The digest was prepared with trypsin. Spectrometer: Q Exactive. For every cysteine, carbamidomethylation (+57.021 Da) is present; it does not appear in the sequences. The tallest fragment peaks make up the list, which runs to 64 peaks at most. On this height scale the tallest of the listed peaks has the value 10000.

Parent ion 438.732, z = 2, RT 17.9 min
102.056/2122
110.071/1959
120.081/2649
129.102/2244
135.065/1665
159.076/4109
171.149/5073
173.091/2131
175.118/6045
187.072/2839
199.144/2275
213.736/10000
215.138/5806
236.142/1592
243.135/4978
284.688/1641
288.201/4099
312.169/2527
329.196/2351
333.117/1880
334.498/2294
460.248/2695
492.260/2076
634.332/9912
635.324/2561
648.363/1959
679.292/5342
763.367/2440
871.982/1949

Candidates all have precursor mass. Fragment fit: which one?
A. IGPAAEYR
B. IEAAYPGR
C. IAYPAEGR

Pick B, IEAAYPGR.

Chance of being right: 0.99
Fragment ions: y(6) at 634.332 | y(1) at 175.118 | a(2) at 215.138 | b(2) at 243.135 | y(3)-NH3 at 312.169 | y(7) at 763.367 | y(3) at 329.196 | Imm-E at 102.056 | y(4) at 492.260